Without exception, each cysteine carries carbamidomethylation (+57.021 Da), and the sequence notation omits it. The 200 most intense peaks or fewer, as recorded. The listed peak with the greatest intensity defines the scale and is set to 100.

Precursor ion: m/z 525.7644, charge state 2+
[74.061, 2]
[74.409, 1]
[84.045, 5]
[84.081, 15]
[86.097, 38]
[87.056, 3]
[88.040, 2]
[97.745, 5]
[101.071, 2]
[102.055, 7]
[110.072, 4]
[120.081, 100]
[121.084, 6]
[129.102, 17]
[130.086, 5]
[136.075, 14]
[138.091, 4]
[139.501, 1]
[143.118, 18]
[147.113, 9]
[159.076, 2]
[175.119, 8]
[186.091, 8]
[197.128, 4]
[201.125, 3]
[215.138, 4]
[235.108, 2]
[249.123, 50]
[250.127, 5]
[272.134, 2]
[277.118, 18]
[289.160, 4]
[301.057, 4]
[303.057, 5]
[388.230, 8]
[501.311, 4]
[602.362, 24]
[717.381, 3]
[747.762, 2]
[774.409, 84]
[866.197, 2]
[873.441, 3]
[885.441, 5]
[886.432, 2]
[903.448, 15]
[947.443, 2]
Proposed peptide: FEGDTLVNR (prob. 99%)
Calculated monoisotopic mass: 1049.5142 Da | Mass error: +0.1 ppm | Bonds covered: 8 of 8 | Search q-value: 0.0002 | Protein: Green fluorescent protein (GFP, P42212) | Protein's organism: Aequorea victoria | Neutral mass: 1049.514 Da
Assigned peaks: 74.061 (immonium T) | 84.045 (immonium E-H2O) | 86.097 (immonium L/I) | 87.056 (immonium N) | 88.040 (immonium D) | 102.055 (immonium E) | 120.081 (immonium F) | 121.084 (immonium F M+1) | 175.119 (y1+) | 197.128 (internal-TL-H2O) | 215.138 (internal-TL) | 249.123 (a2+) | 250.127 (a2+ M+1) | 272.134 (y2-NH3+) | 277.118 (b2+) | 289.160 (y2+) | 388.230 (y3+) | 501.311 (y4+) | 602.362 (y5+) | 717.381 (y6+) | 774.409 (y7+) | 885.441 (y8-H2O+) | 886.432 (y8-NH3+) | 903.448 (y8+)

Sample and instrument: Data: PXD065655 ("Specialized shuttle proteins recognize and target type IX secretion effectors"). This sample is of Flavobacterium johnsoniae origin. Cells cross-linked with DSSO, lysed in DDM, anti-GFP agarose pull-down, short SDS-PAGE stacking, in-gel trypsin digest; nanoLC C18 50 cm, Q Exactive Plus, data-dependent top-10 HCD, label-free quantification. Recorded for this sample: strain: CJ1827 (streptomycin-resistant derivative of ATCC 17061); material: cell lysate; medium: Casitone Yeast Extract (CYE); extract: anti-GFP co-immunoprecipitation after DSSO cross-linking. The digestion used trypsin. The spectra were recorded on Q Exactive Plus. Peaks come from MaxQuant's processed lists, in which most multiply charged fragments are given as 1+.